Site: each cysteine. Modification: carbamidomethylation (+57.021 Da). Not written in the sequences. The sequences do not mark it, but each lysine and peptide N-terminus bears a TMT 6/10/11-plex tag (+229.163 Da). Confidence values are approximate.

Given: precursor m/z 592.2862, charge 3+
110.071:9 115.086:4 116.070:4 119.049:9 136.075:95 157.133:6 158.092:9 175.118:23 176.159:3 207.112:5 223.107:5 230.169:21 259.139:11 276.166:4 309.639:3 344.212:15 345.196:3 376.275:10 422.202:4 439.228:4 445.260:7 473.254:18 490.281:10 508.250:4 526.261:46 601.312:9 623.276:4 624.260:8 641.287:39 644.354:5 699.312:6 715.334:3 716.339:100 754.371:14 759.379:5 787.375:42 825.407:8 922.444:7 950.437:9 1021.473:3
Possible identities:
#1 NEQDAYAIN(+0.98)SYTR	99%
Mods: deamidation on N9
Intensity explained: 86%
Bond coverage: 12 of 12
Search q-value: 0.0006
From protein: Acetyl-CoA acetyltransferase, mitochondrial (ACAT1, P24752)
Species: Homo sapiens
Assigned peaks:
110.071 9 ?
115.086 4 ?
116.070 4 ?
119.049 9 ?
136.075 95 imm(Y)
157.133 6 ?
158.092 9 y1-NH3
175.118 23 y1
176.159 3 ?
207.112 5 ?
223.107 5 ?
230.169 21 whole tag
259.139 11 y2-NH3
276.166 4 y2
309.639 3 ?
344.212 15 b1
345.196 3 ?
376.275 10 ?
422.202 4 y3-NH3
439.228 4 y3
445.260 7 a2
473.254 18 b2
490.281 10 ?
508.250 4 y4-H2O
526.261 46 y4
601.312 9 b3
623.276 4 y5-H2O
624.260 8 y5-NH3
641.287 39 y5
644.354 5 ?
699.312 6 b4-NH3
715.334 3 ?
716.339 100 b4
754.371 14 y6
759.379 5 a5
787.375 42 b5
825.407 8 y7
922.444 7 a6
950.437 9 b6
1021.473 3 b7

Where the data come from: Sample: Homo sapiens. Sample conditions: strain: KKU-100; material: biliary tract cancer cells; extract: whole proteome. The protein sample was treated with trypsin for digestion. Instrument = Q Exactive.